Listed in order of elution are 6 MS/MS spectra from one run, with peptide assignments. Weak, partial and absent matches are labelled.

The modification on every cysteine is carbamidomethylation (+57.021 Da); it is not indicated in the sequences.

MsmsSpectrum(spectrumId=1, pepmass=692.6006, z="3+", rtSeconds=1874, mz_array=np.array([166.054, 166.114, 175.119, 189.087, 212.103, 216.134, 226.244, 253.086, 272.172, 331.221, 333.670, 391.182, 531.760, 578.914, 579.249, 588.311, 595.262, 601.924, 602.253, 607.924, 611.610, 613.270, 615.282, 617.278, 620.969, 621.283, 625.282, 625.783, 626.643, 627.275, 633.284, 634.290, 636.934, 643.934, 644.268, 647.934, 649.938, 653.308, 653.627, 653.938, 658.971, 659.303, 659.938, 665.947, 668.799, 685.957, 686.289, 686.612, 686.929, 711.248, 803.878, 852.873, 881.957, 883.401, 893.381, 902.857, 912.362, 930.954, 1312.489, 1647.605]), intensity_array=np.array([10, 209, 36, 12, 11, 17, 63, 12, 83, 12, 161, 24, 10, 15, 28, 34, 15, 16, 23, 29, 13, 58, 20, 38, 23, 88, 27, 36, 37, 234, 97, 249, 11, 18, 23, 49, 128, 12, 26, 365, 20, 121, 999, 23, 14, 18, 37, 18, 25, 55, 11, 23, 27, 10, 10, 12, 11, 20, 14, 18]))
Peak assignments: y1 at 175.119 | y2 at 331.221 | y2^2+ at 166.114 | y5^2+ at 333.670 | y6^2+ at 391.182 | y10^2+ at 634.290 | y14^3+ at 578.914 | y15^3+ at 607.924 | y16^3+ at 636.934 | y7-17 at 893.381 | y10-18^2+ at 625.282 | y11-98^2+ at 668.799 | b7-98 at 711.248 | b12-98 at 1312.489 | b15-98 at 1647.605 | p-98^3+ at 659.938 | p-17^3+ at 686.929 | y14^3+ isotope at 579.249 | y10-18^2+ isotope at 625.783
Assignment: S(ph)SSGSRS(ph)PPYEDGYDRR
Match confidence: toss-up, 40%
Runners-up: SS(ph)SGSRS(ph)PPYEDGYDRR [long shot, 25%]; SSS(ph)GSRS(ph)PPYEDGYDRR [long shot, 15%]; SSSGS(ph)RS(ph)PPYEDGYDRR [long shot, 10%]
The doubt is over which residue is modified.
Precursor neutral mass: 2074.780 Da

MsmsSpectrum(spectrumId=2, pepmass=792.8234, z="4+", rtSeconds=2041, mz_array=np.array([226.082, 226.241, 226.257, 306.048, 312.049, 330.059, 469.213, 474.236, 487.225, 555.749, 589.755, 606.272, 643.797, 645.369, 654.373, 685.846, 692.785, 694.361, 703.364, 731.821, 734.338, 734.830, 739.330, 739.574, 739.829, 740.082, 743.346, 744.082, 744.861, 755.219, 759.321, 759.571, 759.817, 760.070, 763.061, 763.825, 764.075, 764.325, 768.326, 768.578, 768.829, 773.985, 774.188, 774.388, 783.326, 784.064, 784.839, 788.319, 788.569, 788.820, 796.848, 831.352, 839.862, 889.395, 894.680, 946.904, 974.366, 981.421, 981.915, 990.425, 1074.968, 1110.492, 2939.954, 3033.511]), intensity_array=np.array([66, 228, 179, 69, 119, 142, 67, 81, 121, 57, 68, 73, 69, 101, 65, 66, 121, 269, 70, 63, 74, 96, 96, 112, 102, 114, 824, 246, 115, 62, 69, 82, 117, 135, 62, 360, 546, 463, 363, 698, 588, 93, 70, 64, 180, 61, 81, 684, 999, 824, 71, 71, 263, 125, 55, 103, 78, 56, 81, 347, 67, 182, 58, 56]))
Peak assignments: y9 at 1110.492 | y9^2+ at 555.749 | y10^2+ at 606.272 | y12^2+ at 731.821 | y14^2+ at 839.862 | y15^2+ at 889.395 | y16^2+ at 946.904 | y17^2+ at 990.425 | y23^3+ at 894.680 | b4 at 487.225 | y14-17^2+ at 831.352 | y17-18^2+ at 981.421 | y17-17^2+ at 981.915 | b2-18 at 226.082 | b4-18 at 469.213 | p-98^4+ at 768.326 | p-18^4+ at 788.319 | p-17^4+ at 788.569 | p-98^4+ isotope at 768.578 | p-98^4+ 2nd isotope at 768.829 | p-17^4+ isotope at 788.820
Assignment: ENSRPS(ph)TAS(ph)VSDVSENHTPETNNEHNR
Match confidence: toss-up, 40%
Runners-up: ENSRPS(ph)T(ph)ASVSDVSENHTPETNNEHNR [long shot, 20%]; ENSRPST(ph)AS(ph)VSDVSENHTPETNNEHNR [long shot, 20%]; another sequence or form [long shot, 20%]
The doubt is over which residue is modified.
Precursor neutral mass: 3167.264 Da

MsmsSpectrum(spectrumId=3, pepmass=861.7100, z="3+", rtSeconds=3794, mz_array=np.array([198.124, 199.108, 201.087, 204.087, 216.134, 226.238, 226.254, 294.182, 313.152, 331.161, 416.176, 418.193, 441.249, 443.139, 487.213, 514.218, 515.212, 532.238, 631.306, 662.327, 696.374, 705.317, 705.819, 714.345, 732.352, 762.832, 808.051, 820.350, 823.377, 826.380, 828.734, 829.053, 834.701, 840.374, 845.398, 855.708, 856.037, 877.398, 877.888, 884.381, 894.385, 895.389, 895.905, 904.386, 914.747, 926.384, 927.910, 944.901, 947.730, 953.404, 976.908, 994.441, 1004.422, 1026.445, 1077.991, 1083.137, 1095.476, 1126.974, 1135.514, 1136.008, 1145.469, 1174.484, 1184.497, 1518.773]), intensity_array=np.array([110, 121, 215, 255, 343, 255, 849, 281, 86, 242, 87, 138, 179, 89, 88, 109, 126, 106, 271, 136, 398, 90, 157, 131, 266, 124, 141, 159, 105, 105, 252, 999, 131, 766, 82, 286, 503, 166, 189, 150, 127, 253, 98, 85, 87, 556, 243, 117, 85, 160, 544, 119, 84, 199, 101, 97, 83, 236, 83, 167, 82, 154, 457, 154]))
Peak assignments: y2 at 294.182 | y3 at 441.249 | y6 at 696.374 | y12^2+ at 705.317 | y13^2+ at 762.832 | y14^2+ at 820.350 | y16^2+ at 926.384 | y17^2+ at 976.908 | y18^2+ at 1026.445 | y20^2+ at 1126.974 | y21^2+ at 1184.497 | b2 at 216.134 | b3 at 331.161 | b4 at 418.193 | b5 at 532.238 | b6 at 631.306 | b7 at 732.352 | b11 at 1174.484 | b21^2+ at 1145.469 | y16-98^2+ at 877.398 | y16-64^2+ at 894.385 | y17-98^2+ at 927.910 | y18-64^2+ at 994.441 | y20-98^2+ at 1077.991 | y21-98^2+ at 1135.514 | b2-18 at 198.124 | b2-17 at 199.108 | b3-18 at 313.152 | b4-17^2+ at 201.087 | b5-17 at 515.212 | b7-18 at 714.345 | b17-98^2+ at 895.389 | p-98^3+ at 829.053 | p-64^3+ at 840.374 | p-18^3+ at 855.708 | p-17^3+ at 856.037 | internal-DSNV at 416.176 | internal-PDDD at 443.139 | y21-98^2+ isotope at 1136.008
Assignment: SKDSNVTPDDDVSGM(ox)RS(ph)PSAFFK
Match confidence: very likely, 85%
Runners-up: SKDSNVTPDDDVS(ph)GM(ox)RSPSAFFK [long shot, 10%]
The doubt is over which residue is modified.
Modified residues: oxidation on M15 and phosphorylation on S17
Matched intensity: 70%
Precursor neutral mass: 2582.108 Da

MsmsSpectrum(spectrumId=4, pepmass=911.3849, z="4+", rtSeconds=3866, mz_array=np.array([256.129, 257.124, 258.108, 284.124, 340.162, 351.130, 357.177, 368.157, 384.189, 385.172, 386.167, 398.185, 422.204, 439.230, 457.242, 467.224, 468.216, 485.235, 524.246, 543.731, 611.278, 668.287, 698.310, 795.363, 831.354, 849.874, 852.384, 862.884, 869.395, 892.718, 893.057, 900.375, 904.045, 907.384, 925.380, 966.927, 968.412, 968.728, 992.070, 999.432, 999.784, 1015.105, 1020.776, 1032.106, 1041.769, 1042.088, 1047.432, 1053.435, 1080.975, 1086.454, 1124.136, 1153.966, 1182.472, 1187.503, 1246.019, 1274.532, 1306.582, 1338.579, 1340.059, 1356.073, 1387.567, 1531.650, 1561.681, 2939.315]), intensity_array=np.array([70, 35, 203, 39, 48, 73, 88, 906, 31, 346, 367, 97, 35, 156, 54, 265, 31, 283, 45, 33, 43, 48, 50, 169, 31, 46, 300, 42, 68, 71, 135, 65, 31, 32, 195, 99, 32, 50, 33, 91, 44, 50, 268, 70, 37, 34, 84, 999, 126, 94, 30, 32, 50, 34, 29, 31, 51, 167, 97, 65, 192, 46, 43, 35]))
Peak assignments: y4 at 524.246 | y5 at 611.278 | y6 at 698.310 | y7 at 795.363 | y7^2+ at 398.185 | y8 at 852.384 | y10 at 1086.454 | y10^2+ at 543.731 | y11 at 1187.503 | y12 at 1274.532 | y15 at 1561.681 | y16^2+ at 849.874 | y18^2+ at 966.927 | y20^2+ at 1080.975 | y25^2+ at 1387.567 | y25^3+ at 925.380 | y27^3+ at 992.070 | y29^3+ at 1053.435 | b2 at 258.108 | b3 at 386.167 | b4 at 485.235 | b8 at 869.395 | y25-98^2+ at 1338.579 | b3-18 at 368.157 | b4-18 at 467.224 | a4 at 457.242 | internal-PSA at 256.129 | internal-QQ at 257.124 | internal-EPG at 284.124 | internal-PSAE at 385.172
Assignment: EQQVPSAEPGEYS(ph)PMPHHSSLSTSM(ox)GPSSYEGR
Match confidence: very likely, 95%
Modified residues: phosphorylation on S13 and oxidation on M25
Matched intensity: 72%
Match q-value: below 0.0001
Precursor neutral mass: 3641.510 Da

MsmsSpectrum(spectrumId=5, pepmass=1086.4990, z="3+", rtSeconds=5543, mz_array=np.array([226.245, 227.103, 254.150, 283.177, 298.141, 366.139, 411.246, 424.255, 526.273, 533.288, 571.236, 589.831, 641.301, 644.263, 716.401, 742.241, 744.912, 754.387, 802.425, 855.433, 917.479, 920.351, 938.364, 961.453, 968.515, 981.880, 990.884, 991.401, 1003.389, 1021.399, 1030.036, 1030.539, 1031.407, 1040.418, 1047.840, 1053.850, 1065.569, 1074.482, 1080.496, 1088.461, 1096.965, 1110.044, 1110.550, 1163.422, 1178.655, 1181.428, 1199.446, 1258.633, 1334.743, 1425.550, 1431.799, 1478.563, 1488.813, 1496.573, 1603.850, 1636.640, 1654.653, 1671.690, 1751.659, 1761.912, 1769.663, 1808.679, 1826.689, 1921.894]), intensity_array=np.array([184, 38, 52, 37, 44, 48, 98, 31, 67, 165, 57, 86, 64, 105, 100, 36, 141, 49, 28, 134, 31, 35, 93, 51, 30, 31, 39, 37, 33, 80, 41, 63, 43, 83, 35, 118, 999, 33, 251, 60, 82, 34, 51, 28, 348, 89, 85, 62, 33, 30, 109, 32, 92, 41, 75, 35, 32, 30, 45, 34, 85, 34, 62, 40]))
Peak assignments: y3 at 411.246 | y4 at 526.273 | y5 at 641.301 | y6 at 754.387 | y7 at 855.433 | y8 at 968.515 | y9 at 1065.569 | y9^2+ at 533.288 | y10 at 1178.655 | y10^2+ at 589.831 | y12 at 1334.743 | y13 at 1431.799 | y13^2+ at 716.401 | y14 at 1488.813 | y14^2+ at 744.912 | y15 at 1603.850 | y15^2+ at 802.425 | y17 at 1761.912 | y20^2+ at 1030.036 | y21^2+ at 1110.044 | y24^2+ at 1258.633 | b6 at 742.241 | b8 at 938.364 | b10 at 1199.446 | b13 at 1496.573 | b15 at 1654.653 | b16 at 1769.663 | b17 at 1826.689 | b19^2+ at 990.884 | b20^2+ at 1040.418 | b21^2+ at 1096.965 | b6-98 at 644.263 | b8-18 at 920.351 | b9-18 at 1021.399 | b10-18 at 1181.428 | b13-18 at 1478.563 | b15-18 at 1636.640 | b16-98 at 1671.690 | b16-18 at 1751.659 | b17-18 at 1808.679 | b19-18^2+ at 981.880 | b20-18^2+ at 1031.407 | p-18^3+ at 1080.496 | internal-PE at 227.103 | internal-PGV at 254.150 | internal-PEA at 298.141 | internal-PEASAD at 571.236 | y20^2+ isotope at 1030.539 | y21^2+ isotope at 1110.550
Assignment: ESDRSS(ph)PVTCPEASADGPGVLPITIDDHVR
Match confidence: likely, 65%
Runners-up: ES(ph)DRSSPVTCPEASADGPGVLPITIDDHVR [long shot, 20%]; ESDRS(ph)SPVTCPEASADGPGVLPITIDDHVR [long shot, 15%]
The doubt is over which residue is modified.
Precursor neutral mass: 3256.475 Da

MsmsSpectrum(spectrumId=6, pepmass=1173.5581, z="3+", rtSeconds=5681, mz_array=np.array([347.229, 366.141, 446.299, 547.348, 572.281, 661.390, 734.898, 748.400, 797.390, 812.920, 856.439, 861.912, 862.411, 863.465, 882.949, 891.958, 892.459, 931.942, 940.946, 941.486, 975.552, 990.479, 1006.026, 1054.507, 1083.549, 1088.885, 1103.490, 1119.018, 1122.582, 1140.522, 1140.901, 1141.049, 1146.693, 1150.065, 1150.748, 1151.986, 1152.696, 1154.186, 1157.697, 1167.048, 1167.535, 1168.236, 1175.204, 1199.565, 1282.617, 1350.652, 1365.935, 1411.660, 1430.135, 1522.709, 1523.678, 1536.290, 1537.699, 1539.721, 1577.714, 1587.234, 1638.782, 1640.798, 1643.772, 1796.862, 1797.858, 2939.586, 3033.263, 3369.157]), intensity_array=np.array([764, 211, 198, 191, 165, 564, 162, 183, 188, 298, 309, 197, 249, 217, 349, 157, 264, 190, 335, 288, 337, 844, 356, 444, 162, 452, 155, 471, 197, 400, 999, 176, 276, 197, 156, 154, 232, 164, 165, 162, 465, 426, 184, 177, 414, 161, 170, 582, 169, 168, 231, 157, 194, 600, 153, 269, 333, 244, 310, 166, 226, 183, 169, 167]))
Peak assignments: y3 at 347.229 | y4 at 446.299 | y5 at 547.348 | y6 at 661.390 | y9 at 975.552 | y10 at 1122.582 | y11 at 1282.617 | y12 at 1411.660 | y13 at 1539.721 | y14 at 1638.782 | y16 at 1796.862 | b15^2+ at 797.390 | b16^2+ at 861.912 | b18^2+ at 940.946 | b19^2+ at 990.479 | b20^2+ at 1054.507 | b21^2+ at 1119.018 | b15-98^2+ at 748.400 | b16-98^2+ at 812.920 | b17-98^2+ at 856.439 | b18-98^2+ at 891.958 | b18-18^2+ at 931.942 | b19-98^2+ at 941.486 | b22-98^2+ at 1150.065 | b29-18^2+ at 1577.714 | p-98^3+ at 1140.901 | b16^2+ isotope at 862.411 | b18-98^2+ isotope at 892.459 | y16 isotope at 1797.858
Assignment: SSPPPEKPTAHLS(ph)LAESAVQECM(ox)SNINTVISK
Match confidence: toss-up, 50%
Runners-up: SS(ph)PPPEKPTAHLSLAESAVQECM(ox)SNINTVISK [long shot, 35%]; SSPPPEKPT(ph)AHLSLAESAVQECM(ox)SNINTVISK [long shot, 5%]
The doubt is over which residue is modified.
Precursor neutral mass: 3517.652 Da

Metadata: organism=Arabidopsis thaliana. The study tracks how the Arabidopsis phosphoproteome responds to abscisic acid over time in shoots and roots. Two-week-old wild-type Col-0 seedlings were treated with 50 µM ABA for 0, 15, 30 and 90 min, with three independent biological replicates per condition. Sample conditions: strain: Col-0; genotype: wild type; material: shoot; treatment: abscisic acid (ABA); dose: 50 µM; time: 90 min; extract: phosphopeptide enrichment (HAMMOC). Proteolysis: trypsin. Instrument used: Q Exactive. Fragmentation used: HCD.